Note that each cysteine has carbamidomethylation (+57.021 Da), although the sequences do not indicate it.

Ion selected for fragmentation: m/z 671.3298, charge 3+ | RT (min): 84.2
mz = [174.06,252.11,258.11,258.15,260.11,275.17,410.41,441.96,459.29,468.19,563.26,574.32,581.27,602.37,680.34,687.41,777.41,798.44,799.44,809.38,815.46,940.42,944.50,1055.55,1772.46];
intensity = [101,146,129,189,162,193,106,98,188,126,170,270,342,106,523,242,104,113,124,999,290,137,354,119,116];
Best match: HNESLVEMQEQIDALQK, high, 99%
Chemical formula: C84H138N24O31S; Monoisotopic mass: 2010.9681 Da; Mass error: -0.2 ppm; Matched intensity: 84%; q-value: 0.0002; Protein: Paramyosin (RvY_15115-1, A0A1D1VXA4); Taxon: Ramazzottius varieornatus; Measured neutral mass: 2010.968 Da; Order not shown by the fragments: H1-N2, E3-S4, A14-L15, Q16-K17
Annotation:
ion	m/z
y2	275.17
y4	459.29
y5	574.32
y6	687.41
y7	815.46
y8	944.50
b2	252.11
b4	468.19
b5	581.27
b6	680.34
b7	809.38
b8	940.42
y2-NH3	258.15
y7-NH3	798.44
y9-NH3	1055.55
b5-H2O	563.26
internal MQ	260.11

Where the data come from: Organisms in this study: Ramazzottius varieornatus and Hypsibius exemplaris. The sample: material: storage cells; treatment: starved 48 h. Digestion: trypsin. Data were collected with HCD fragmentation on Orbitrap Exploris 480.